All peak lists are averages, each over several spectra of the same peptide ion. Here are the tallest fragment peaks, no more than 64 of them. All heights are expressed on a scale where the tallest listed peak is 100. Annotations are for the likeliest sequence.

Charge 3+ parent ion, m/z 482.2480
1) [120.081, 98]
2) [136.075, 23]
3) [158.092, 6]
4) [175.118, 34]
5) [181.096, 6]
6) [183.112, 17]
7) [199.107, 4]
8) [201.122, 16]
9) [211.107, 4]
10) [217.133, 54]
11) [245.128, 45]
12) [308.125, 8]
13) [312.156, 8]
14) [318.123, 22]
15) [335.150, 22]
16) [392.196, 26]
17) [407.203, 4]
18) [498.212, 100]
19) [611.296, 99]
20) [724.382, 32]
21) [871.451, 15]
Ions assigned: 498.212 y3 | 611.296 y4 | 120.081 imm. F | 217.133 PF-CO internal | 245.128 PF internal | 175.118 y1 | 724.382 y5 | 392.196 PFF internal | 136.075 imm. Y | 318.123 y2-NH3 | 335.150 y2 | 201.122 a2 | 871.451 y6 | 312.156 b3-H2O | 181.096 TP-H2O internal | 158.092 y1-NH3 | 199.107 TP internal | 211.107 b2-H2O
Peptide call: EVTPFFIIYC(cam)R (99%)
Monoisotopic mass: 1443.7221 Da
Intensity explained: 95%
From protein: Desmoglein-1 (DSG1, Q02413)
Species: Homo sapiens

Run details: The sample comes from Homo sapiens. Precursor fragmentation: HCD.